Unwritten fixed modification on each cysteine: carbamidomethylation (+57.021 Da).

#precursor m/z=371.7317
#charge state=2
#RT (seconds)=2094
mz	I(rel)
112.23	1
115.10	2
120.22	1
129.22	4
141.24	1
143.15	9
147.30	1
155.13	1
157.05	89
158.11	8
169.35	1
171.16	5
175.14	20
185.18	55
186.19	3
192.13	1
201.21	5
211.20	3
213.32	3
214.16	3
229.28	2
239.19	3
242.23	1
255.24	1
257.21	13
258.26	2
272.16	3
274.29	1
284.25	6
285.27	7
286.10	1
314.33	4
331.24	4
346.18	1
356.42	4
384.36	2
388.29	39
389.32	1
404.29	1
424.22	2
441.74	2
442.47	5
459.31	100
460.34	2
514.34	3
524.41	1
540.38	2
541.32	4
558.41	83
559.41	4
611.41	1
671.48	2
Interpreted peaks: {"157.05": "a2 or y1-H2O", "175.14": "y1", "185.18": "b2", "257.21": "y2-NH3", "284.25": "b3", "331.24": "y3", "384.36": "a5", "388.29": "y4", "389.32": "y4 iso1", "459.31": "y5", "460.34": "y5 iso1", "541.32": "y6-NH3", "558.41": "y6", "559.41": "y6 iso1"}
Proposed sequence: ALVAGGVR (confidence 0.99)
Modified residues: none | Calculated mass: 741.4497 Da | Explained intensity: 80% | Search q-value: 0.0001 | Observed mass: 741.449 Da

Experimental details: Sample conditions: organism: Salmonella enterica serovar Typhimurium; material: cells; medium: M9CA medium with glucose. The enzyme used for digestion was trypsin. Instrument: Orbitrap Fusion Lumos. Low-resolution MS/MS; allow 0.5 m/z on fragment masses.